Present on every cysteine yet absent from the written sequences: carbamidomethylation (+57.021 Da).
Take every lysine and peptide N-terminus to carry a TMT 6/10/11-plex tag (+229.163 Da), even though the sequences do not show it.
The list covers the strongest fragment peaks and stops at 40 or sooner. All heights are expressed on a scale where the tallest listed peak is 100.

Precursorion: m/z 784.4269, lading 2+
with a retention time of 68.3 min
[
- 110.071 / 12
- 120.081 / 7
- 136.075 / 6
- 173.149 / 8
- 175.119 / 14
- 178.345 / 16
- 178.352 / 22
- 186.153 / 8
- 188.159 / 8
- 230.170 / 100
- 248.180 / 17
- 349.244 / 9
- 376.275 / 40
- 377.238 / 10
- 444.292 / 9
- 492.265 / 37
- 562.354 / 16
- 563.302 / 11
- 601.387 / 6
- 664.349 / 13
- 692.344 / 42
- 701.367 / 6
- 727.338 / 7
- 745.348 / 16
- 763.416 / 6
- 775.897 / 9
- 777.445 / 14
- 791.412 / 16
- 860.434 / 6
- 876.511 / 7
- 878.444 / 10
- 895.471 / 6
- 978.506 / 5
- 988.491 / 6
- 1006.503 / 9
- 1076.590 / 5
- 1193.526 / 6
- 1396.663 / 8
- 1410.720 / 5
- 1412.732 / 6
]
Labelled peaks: [(376.275, "y1"), (562.354, "y2"), (777.445, "y4"), (876.511, "y5"), (1076.590, "y7"), (377.238, "b1"), (492.265, "b2"), (563.302, "b3"), (692.344, "b4"), (791.412, "b5"), (878.444, "b6"), (1006.503, "b7"), (860.434, "b6-H2O"), (988.491, "b7-H2O"), (349.244, "a1"), (664.349, "a4"), (763.416, "a5"), (978.506, "a7"), (120.081, "Imm-F"), (230.170, "tag ion")]
Interpretation: FDAEVSQWK (99%)
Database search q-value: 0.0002; Measured neutral mass: 1566.839 Da; Residues the ladder does not order: none

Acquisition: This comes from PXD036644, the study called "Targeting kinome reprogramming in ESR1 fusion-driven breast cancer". The study covers Homo sapiens and Mus musculus. Proteolytic enzyme: trypsin. These are HCD spectra acquired on LTQ Orbitrap.